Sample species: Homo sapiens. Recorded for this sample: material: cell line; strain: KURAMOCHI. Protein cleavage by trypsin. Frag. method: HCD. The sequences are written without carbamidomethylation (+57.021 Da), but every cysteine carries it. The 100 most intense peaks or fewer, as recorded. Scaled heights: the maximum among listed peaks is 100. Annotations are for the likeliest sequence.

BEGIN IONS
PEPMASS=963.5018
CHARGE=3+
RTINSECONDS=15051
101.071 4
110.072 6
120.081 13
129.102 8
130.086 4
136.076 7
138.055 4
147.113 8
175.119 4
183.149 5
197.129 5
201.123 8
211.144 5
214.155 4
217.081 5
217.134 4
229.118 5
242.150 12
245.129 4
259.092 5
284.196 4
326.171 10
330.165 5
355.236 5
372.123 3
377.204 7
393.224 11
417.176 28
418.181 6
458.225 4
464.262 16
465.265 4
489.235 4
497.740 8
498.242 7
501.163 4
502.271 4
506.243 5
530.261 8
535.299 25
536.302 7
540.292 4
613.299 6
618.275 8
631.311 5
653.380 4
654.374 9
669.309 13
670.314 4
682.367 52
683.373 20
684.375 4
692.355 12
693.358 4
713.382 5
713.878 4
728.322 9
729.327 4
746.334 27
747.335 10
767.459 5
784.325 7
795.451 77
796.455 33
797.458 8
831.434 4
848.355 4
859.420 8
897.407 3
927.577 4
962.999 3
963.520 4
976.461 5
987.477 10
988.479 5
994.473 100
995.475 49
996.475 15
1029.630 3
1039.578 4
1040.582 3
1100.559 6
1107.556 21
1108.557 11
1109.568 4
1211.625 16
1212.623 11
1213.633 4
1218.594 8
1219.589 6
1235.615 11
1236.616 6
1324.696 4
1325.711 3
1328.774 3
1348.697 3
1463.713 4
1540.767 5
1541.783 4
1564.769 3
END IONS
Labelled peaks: 147.11 [y1], 377.20 [y3], 506.24 [y4], 669.31 [y5], 994.47 [y8], 497.74 [y8^2], 1107.56 [y9], 1235.62 [y10], 1348.70 [y11], 1463.71 [y12], 1564.77 [y13], 393.22 [b3], 464.26 [b4], 535.30 [b5], 682.37 [b6], 795.45 [b7], 1039.58 [b9], 1211.63 [b11], 1324.70 [b12], 713.38 [b13^2], 1540.77 [b14], 129.10 [y1-H2O], 130.09 [y1-NH3], 976.46 [y8-H2O], 1218.59 [y10-NH3], 654.37 [a6], 767.46 [a7], 183.15 [int IP-CO], 201.12 [int DI-CO], 211.14 [int IP], 214.16 [int IQ-CO], 217.08 [int TD], 217.13 [int PF-CO], 229.12 [int DI], 242.15 [int IQ], 245.13 [int PF], 326.17 [int PLD], 330.17 [int DIT], 355.24 [int IQI], 417.18 [int PFGD], 458.23 [int TDIQ], 489.24 [int PLDY], 530.26 [int PFGDI], 618.28 [int PLDYE], 631.31 [int PFGDIT], 101.07 [imm(Q)], 110.07 [imm(H)], 120.08 [imm(F)], 136.08 [imm(Y)], 418.18 [int PFGD 13C], 465.27 [b4 13C], 498.24 [y8^2 13C], 536.30 [b5 13C], 670.31 [y5 13C], 683.37 [b6 13C], 684.38 [b6 13C2], 713.88 [b13^2 13C], 796.46 [b7 13C], 797.46 [b7 13C2], 995.48 [y8 13C], 996.48 [y8 13C2], 1040.58 [b9 13C], 1108.56 [y9 13C], 1109.57 [y9 13C2], 1212.62 [b11 13C], 1213.63 [b11 13C2], 1219.59 [y10-NH3 13C], 1236.62 [y10 13C], 1325.71 [b12 13C], 1541.78 [b14 13C]
First choice: [Carbamyl]-VLHAAFIPFGDITDIQIPLDYETEK
Estimated probability: 99%
Monoisotopic mass: 2887.4644 Da | Precursor mass error: +6.6 ppm | Explained intensity: 82% | Cleavages seen: 17 of 24 | Protein match: Peptidyl-prolyl cis-trans isomerase E (PPIE, Q9UNP9) | Location: 21-45 | Organism: Homo sapiens | Measured neutral mass: 2887.484 Da